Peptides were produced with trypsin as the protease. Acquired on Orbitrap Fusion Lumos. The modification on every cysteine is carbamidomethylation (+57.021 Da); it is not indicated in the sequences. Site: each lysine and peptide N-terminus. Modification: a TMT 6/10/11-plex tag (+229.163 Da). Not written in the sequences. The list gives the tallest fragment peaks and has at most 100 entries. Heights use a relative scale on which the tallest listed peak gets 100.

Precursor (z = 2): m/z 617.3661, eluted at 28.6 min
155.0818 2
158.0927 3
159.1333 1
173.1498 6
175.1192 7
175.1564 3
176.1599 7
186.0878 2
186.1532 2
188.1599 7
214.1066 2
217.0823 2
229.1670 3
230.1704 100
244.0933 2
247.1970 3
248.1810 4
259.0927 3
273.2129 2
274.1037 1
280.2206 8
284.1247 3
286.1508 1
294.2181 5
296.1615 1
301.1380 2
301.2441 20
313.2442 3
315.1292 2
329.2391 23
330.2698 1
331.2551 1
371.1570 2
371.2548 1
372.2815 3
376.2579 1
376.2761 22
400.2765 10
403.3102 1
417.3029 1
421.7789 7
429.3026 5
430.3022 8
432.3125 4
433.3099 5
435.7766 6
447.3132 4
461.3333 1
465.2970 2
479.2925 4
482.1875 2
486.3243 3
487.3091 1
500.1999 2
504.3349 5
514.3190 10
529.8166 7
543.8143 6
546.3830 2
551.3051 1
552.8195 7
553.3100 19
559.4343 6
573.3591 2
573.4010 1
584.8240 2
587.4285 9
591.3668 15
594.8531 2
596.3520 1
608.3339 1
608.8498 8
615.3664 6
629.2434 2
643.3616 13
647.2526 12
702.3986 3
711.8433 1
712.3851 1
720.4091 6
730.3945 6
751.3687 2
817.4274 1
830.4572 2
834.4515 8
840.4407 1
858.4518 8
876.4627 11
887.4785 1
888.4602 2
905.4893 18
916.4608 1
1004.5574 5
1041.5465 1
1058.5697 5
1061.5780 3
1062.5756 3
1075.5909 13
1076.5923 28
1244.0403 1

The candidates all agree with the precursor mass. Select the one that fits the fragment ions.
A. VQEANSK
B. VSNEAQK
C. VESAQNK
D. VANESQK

VANESQK, choice D. In terms of matched b and y ions, the counts are 4 for A, 6 for B, 4 for C and 12 for D.

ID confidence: 0.99
Matched peaks: 230.1704 tag ion, 301.2441 a1, 315.1292 int ANE, 329.2391 b1, 372.2815 a2, 376.2761 y1, 400.2765 b2, 486.3243 a3, 487.3091 y2-NH3, 504.3349 y2, 514.3190 b3, 573.3591 y3-H2O, 591.3668 y3, 608.8498 parent-NH3(2+), 615.3664 a4, 643.3616 b4, 702.3986 y4-H2O, 712.3851 b5-H2O, 720.4091 y4, 730.3945 b5, 817.4274 y5-NH3, 830.4572 a6, 834.4515 y5, 840.4407 b6-H2O, 858.4518 b6, 887.4785 y6-H2O, 888.4602 y6-NH3, 905.4893 y6